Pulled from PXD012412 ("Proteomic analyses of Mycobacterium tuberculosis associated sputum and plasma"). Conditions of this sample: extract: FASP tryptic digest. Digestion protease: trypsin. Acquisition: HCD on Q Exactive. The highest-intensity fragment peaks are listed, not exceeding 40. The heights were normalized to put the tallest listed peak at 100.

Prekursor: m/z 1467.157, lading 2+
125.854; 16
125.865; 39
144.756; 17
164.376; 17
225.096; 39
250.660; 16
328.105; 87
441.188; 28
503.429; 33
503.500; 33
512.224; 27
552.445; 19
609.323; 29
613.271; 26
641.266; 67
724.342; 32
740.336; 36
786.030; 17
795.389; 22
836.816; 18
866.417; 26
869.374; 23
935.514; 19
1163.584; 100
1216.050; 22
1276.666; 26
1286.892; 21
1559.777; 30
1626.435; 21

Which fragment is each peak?
m/z 225.10: b(2)
m/z 328.11: b(3)
m/z 441.19: b(4)
m/z 512.22: b(5)
m/z 609.32: y(5)
m/z 613.27: a(6)
m/z 641.27: b(6)
m/z 724.34: y(6)
m/z 740.34: b(7)
m/z 795.39: y(7)
m/z 866.42: y(8)
m/z 869.37: b(8)
m/z 1163.58: y(11)
m/z 1276.67: y(12)
m/z 1559.78: y(15)

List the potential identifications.
SHCIAEVENDEM[Oxidation]PADLPSLAADFVESK, confident

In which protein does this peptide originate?
Albumin (ALB, P02768, Homo sapiens), residues 311 to 337.